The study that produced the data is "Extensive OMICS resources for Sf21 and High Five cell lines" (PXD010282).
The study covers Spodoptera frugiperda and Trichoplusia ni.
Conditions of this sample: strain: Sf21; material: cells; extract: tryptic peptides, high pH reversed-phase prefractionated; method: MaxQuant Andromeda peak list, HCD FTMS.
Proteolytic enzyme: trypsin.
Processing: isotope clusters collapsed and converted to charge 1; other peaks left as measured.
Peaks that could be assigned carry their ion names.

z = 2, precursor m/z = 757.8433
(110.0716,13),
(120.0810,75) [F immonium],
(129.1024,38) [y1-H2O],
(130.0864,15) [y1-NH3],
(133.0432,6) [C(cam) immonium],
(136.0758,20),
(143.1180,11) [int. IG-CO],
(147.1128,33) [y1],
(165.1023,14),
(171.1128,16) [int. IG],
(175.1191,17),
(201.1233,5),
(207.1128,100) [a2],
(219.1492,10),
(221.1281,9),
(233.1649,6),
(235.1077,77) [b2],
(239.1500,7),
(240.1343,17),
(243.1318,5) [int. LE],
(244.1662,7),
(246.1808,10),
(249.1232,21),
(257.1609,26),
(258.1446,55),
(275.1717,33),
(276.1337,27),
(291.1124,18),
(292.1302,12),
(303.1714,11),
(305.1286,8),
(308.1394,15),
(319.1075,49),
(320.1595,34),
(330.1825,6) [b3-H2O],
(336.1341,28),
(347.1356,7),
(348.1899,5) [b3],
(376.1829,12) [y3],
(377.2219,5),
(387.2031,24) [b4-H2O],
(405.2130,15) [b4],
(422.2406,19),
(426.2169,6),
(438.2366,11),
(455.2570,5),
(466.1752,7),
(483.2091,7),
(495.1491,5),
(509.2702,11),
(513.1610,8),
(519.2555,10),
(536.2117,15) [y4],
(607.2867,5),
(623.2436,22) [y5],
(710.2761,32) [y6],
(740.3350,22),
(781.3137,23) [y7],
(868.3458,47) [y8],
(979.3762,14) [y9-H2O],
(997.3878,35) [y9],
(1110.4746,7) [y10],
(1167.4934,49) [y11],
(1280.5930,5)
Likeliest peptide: SFIGLESASSC[Carbamidomethyl]NDK (prob. 99%)
Modifications: carbamidomethylation on C11
Formula: C62H99N17O25S
Calculated monoisotopic mass: 1513.6719 Da
Precursor error: +0.1 ppm
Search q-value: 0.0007
Neutral mass: 1513.672 Da
Peptide ends: one end was not made by the enzyme
Residues whose order the peaks leave open: S1-F2, N12-D13